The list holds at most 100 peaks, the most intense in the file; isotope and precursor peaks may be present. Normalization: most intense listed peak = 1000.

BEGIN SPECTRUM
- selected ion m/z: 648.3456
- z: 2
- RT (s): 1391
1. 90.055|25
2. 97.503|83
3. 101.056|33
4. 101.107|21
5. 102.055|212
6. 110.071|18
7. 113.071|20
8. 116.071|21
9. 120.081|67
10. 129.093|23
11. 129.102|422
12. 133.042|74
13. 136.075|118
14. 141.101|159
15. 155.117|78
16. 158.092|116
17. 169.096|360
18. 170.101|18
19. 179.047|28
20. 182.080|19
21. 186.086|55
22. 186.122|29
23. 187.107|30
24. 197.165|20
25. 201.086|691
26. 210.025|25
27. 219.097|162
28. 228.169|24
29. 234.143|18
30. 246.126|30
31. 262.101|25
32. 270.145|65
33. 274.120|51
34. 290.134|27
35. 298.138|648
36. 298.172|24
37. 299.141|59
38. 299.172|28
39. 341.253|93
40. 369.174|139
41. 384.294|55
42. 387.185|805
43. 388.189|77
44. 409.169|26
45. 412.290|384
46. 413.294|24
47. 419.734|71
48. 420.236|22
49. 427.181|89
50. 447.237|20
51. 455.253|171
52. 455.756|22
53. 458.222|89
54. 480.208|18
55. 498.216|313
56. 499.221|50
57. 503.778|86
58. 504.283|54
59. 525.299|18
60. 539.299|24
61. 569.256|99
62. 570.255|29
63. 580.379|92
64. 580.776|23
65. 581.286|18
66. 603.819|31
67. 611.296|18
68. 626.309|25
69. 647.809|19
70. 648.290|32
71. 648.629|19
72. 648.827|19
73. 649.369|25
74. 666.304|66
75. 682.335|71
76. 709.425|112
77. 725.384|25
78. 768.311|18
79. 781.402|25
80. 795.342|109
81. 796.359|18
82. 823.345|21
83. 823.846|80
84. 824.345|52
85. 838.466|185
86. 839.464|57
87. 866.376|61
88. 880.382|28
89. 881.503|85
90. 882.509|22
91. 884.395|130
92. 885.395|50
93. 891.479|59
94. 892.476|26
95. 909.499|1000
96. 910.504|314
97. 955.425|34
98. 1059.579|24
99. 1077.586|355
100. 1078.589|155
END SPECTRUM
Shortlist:
#1 KVLAPAEEAPAEA (confidence 0.99)
Elemental formula: C57H94N14O20 | Bond coverage: 10 of 12 | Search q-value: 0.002 | Residues whose order the peaks leave open: K1-V2, P5-A6
Annotation:
- y1, 90.055
- y2, 219.097
- y3, 290.134
- y4, 387.185
- y5, 458.222
- y9, 884.395
- y10, 955.425
- b2, 228.169
- b3, 341.253
- b4, 412.290
- b6, 580.379
- b7, 709.425
- b8, 838.466
- b8++, 419.734
- b9, 909.499
- b9++, 455.253
- b10++, 503.778
- b11, 1077.586
- b11++, 539.299
- b12++, 603.819
- y2-H2O, 201.086
- y4-H2O, 369.174
- y6-H2O, 569.256
- y9-H2O, 866.376
- b9-H2O, 891.479
- b11-H2O, 1059.579
- a1, 101.107
- a4, 384.294
- a9, 881.503
- int AP-CO, 141.101
- int AP, 169.096
- int PAE, 298.138
- int PAEE, 427.181
- int PAEEA, 498.216
- imm(E), 102.055
- int AP isotope, 170.101
- int PAE isotope, 299.141
- y4 isotope, 388.189
- b4 isotope, 413.294
- b8++ isotope, 420.236
- b9++ isotope, 455.756
- int PAEEA isotope, 499.221
- b10++ isotope, 504.283
- y6-H2O isotope, 570.255
- b8 isotope, 839.464
- a9 isotope, 882.509
- y9 isotope, 885.395
- b9-H2O isotope, 892.476
- b9 isotope, 910.504
- b11 isotope, 1078.589

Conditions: Sample details: organism: Tityus metuendus; material: crude soluble venom; extract: multi-enzymatic limited digestion (trypsin, Glu-C, chymotrypsin); method: nanoLC-MS/MS, Q Exactive Plus, positive mode, DDA Top12. Acquired with HCD fragmentation.